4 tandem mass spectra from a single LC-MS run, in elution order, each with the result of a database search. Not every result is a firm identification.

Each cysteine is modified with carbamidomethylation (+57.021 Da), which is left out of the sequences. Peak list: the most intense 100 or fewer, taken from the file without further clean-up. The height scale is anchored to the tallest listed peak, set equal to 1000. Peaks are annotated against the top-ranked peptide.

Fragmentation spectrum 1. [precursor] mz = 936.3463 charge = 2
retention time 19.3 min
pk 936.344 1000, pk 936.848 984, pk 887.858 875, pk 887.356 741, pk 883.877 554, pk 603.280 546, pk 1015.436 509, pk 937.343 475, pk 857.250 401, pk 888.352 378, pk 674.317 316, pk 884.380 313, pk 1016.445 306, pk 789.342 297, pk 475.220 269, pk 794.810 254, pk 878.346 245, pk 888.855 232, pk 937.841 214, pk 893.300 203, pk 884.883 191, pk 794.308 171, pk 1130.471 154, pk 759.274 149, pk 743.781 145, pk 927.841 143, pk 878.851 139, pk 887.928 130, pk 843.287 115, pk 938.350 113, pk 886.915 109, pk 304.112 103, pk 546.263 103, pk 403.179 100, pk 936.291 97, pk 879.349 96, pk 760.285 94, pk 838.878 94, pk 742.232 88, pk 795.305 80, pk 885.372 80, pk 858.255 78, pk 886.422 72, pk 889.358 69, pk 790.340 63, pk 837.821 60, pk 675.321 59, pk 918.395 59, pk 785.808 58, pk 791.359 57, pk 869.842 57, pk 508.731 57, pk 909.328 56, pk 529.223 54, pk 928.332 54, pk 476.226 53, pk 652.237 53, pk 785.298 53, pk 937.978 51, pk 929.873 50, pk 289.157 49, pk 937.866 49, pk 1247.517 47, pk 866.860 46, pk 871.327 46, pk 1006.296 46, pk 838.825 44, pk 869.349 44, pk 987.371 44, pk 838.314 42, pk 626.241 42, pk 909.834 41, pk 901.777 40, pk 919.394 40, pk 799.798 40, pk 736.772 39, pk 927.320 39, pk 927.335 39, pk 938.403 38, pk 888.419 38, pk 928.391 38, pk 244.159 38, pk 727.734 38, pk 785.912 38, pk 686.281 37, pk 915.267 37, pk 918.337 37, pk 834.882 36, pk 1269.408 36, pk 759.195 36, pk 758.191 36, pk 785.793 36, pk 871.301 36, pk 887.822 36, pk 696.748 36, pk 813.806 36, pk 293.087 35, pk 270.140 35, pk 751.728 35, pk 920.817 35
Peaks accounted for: 289.157 [y2 +NR] | 475.220 [y4 +GE] | 546.263 [y5 +A] | 603.280 [y6 +G] | 674.317 [y7 +A] | 789.342 [y8 +D] | 918.395 [y9 +E] | 1015.436 [y10 +P] | 1130.471 [y11 +D] | 742.232 [b7] | 857.250 [b8 +D] | 1269.408 [b12] | 686.281 [y14-H2O²⁺] | 743.781 [y15-H2O²⁺] | 794.308 [y16-H2O²⁺] | 794.810 [y16-NH3²⁺] | 837.821 [y17-H3PO4²⁺] | 270.140 [b3-H3PO4] | 529.223 [b6-H3PO4] | 759.274 [b8-H3PO4] | 887.356 [precursor-H3PO4²⁺] | 927.335 [precursor-H2O²⁺] | 927.841 [precursor-NH3²⁺] | 936.344 [precursor²⁺] | 476.226 [y4 iso1] | 675.321 [y7 iso1] | 790.340 [y8 iso1] | 795.305 [y16-NH3²⁺ iso1] | 858.255 [b8 iso1] | 887.858 [precursor-H3PO4²⁺ iso1] | 919.394 [y9 iso1] | 936.848 [precursor²⁺ iso1] | 937.343 [precursor²⁺ iso2] | 937.841 [precursor²⁺ iso3] | 1016.445 [y10 iso1]
Peptide: VS[+79.9663]TN[+0.9840]GSDDPEDAGAGENR 90%

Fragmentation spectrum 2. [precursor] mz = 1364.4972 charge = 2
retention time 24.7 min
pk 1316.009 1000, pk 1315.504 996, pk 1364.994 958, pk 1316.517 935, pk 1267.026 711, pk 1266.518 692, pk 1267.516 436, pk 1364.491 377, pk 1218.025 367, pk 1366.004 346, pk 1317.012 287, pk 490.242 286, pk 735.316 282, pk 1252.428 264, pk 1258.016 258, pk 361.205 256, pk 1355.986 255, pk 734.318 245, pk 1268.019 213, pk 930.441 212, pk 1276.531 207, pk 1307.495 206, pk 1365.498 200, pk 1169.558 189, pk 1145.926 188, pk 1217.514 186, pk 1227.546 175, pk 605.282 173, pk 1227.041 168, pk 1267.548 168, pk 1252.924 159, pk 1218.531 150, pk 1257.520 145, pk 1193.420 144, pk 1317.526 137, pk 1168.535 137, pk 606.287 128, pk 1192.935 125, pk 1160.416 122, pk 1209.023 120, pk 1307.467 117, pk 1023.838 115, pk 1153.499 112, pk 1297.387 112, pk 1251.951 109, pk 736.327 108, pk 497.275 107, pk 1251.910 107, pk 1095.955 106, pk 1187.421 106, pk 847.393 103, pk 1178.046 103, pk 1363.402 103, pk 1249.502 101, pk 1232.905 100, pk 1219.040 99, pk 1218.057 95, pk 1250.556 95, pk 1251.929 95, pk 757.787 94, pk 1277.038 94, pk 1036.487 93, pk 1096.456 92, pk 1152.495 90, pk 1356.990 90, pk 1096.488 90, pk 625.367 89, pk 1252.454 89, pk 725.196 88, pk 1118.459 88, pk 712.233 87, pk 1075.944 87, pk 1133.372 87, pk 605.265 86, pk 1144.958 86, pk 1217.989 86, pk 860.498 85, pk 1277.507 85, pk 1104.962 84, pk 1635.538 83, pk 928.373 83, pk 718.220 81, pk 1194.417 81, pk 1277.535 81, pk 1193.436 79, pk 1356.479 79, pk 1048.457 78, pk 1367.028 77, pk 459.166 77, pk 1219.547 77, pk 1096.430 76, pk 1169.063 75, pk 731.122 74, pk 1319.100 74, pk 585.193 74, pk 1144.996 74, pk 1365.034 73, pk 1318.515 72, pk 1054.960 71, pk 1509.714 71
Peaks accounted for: 361.205 [y3 +DVK] | 490.242 [y4 +E] | 605.282 [y5 +D] | 734.318 [y6 +E] | 847.393 [y7 +I] | 1251.929 [y20²⁺] | 497.275 [b5] | 625.367 [b6 +K] | 930.441 [y8-H3PO4] | 1192.935 [b20-H3PO4²⁺] | 1232.905 [b20-H2O²⁺] | 1315.504 [precursor-H3PO4²⁺] | 1355.986 [precursor-NH3²⁺] | 1364.491 [precursor²⁺] | 606.287 [y5 iso1] | 1193.436 [b20-H3PO4²⁺ iso1] | 1252.428 [y20²⁺ iso1] | 1252.924 [y20²⁺ iso2] | 1316.009 [precursor-H3PO4²⁺ iso1] | 1316.517 [precursor-H3PO4²⁺ iso2] | 1317.012 [precursor-H3PO4²⁺ iso3] | 1356.479 [precursor-NH3²⁺ iso1] | 1356.990 [precursor-NH3²⁺ iso2] | 1364.994 [precursor²⁺ iso1] | 1365.498 [precursor²⁺ iso2] | 1366.004 [precursor²⁺ iso3]
Peptide: KPDGVKES[+79.9663]TES[+79.9663]S[+79.9663]NTT[+79.9663]IEDEDVK 30%; else KPDGVKES[+79.9663]TESS[+79.9663]NT[+79.9663]T[+79.9663]IEDEDVK 15%; else KPDGVKES[+79.9663]TES[+79.9663]SNT[+79.9663]T[+79.9663]IEDEDVK 10%; else KPDGVKEST[+79.9663]ES[+79.9663]S[+79.9663]NTT[+79.9663]IEDEDVK 10%; else something else 35%
Same sequence; the site is what is uncertain.

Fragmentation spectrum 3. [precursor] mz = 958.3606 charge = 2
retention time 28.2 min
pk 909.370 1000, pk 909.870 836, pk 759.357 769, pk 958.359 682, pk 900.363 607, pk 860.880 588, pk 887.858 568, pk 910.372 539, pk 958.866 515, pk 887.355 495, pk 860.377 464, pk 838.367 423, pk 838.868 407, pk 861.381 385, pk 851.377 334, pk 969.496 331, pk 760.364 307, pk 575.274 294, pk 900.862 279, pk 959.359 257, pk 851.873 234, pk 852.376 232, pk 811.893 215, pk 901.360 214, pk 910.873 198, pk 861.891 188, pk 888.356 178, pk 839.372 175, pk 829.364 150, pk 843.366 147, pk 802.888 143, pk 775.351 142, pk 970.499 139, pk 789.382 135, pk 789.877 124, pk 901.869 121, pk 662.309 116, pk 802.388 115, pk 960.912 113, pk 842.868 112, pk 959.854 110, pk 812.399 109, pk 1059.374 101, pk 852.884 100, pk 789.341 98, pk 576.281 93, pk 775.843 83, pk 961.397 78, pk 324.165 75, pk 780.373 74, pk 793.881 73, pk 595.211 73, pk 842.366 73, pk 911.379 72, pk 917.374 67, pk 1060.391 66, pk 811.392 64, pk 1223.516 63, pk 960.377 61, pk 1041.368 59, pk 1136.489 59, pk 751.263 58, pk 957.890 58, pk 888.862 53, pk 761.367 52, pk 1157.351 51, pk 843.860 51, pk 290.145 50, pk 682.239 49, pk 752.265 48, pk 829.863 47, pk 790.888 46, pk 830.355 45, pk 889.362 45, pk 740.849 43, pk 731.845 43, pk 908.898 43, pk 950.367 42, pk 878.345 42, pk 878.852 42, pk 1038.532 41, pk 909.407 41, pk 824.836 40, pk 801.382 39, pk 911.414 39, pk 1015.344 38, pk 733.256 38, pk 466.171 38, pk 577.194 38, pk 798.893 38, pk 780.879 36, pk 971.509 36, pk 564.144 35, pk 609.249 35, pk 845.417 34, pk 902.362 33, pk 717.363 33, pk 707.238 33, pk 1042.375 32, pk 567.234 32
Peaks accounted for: 290.145 [y2 +DR] | 575.274 [y5 +PTS] | 662.309 [y6 +S] | 759.357 [y7 +P] | 969.496 [y9 +PI] | 1136.489 [y10 +S[+79.9663]] | 1223.516 [y11 +S] | 564.144 [b4] | 1157.351 [b9] | 1038.532 [y10-H3PO4] | 775.351 [y14-H3PO4²⁺] | 466.171 [b4-H3PO4] | 595.211 [b5-H3PO4] | 682.239 [b6-H3PO4] | 1059.374 [b9-H3PO4] | 909.370 [precursor-H3PO4²⁺] | 958.359 [precursor²⁺] | 576.281 [y5 iso1] | 760.364 [y7 iso1] | 761.367 [y7 iso2] | 909.870 [precursor-H3PO4²⁺ iso1] | 910.372 [precursor-H3PO4²⁺ iso2] | 910.873 [precursor-H3PO4²⁺ iso3] | 958.866 [precursor²⁺ iso1] | 970.499 [y9 iso1] | 971.509 [y9 iso2]
Peptide: TS[+79.9663]S[+79.9663]KESS[+79.9663]PIPSPTSDR 40%; else T[+79.9663]SS[+79.9663]KESS[+79.9663]PIPSPTSDR 35%; else T[+79.9663]S[+79.9663]SKESS[+79.9663]PIPSPTSDR 15%
Same sequence; the site is what is uncertain.

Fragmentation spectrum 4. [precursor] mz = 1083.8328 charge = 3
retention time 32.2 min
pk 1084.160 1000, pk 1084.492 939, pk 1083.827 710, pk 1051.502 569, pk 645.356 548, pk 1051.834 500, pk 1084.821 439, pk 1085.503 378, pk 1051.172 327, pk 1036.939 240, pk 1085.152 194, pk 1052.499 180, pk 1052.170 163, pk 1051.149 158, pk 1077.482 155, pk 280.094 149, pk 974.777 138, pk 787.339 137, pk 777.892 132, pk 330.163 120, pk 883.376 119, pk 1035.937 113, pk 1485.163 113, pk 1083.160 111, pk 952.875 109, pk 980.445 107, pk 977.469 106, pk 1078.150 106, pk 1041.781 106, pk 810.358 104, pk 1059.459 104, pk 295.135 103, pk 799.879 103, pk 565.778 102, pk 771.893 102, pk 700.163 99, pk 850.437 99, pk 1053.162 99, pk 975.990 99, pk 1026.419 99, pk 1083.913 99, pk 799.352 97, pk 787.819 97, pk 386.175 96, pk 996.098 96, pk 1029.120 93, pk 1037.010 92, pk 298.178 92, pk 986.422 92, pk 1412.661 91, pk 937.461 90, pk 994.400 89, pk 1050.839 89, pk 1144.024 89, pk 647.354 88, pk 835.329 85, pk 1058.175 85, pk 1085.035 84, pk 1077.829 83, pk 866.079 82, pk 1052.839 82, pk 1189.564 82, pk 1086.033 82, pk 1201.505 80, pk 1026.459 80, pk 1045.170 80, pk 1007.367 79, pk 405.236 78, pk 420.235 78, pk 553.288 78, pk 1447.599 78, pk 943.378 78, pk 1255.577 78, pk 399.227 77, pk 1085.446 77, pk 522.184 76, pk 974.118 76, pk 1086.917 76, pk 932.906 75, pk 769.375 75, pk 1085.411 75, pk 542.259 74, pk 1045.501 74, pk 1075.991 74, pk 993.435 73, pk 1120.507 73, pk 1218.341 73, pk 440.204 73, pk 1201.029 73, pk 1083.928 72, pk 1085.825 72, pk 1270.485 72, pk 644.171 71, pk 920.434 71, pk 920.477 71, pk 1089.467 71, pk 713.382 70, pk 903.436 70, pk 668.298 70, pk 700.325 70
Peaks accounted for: 420.235 [y4] | 645.356 [y6 +PQ] | 330.163 [b3 +TID] | 713.382 [b8] | 850.437 [b9 +H] | 932.906 [b18²⁺] | 1089.467 [b21²⁺ +QNA] | 1059.459 [y20-NH3²⁺] | 553.288 [b6-H2O] | 777.892 [b16-H3PO4²⁺] | 1050.839 [precursor-H3PO4³⁺] | 1077.482 [precursor-H2O³⁺] | 1051.172 [precursor-H3PO4³⁺ iso1] | 1051.502 [precursor-H3PO4³⁺ iso2] | 1051.834 [precursor-H3PO4³⁺ iso3]
Peptide: TIDLGAAAHYTGDKAS[+79.9663]PDQNASTHTPQSSVK as its M+1 isotope 30%; else TIDLGAAAHY[+79.9663]TGDKASPDQNASTHTPQSSVK as its M+1 isotope 30%; else TIDLGAAAHYTGDKASPDQNAS[+79.9663]THTPQSSVK as its M+1 isotope 5%; else something else 35%
Same sequence; the site is what is uncertain.

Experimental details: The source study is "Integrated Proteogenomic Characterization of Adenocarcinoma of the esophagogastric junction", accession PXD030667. The sample analysed here came from Homo sapiens. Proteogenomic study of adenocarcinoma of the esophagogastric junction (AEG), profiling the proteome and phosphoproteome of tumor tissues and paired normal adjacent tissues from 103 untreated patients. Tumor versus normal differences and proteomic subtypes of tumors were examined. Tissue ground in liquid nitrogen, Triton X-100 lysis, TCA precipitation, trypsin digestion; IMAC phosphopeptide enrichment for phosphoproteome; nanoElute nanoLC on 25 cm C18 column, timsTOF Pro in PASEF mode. Protease for the digest: trypsin.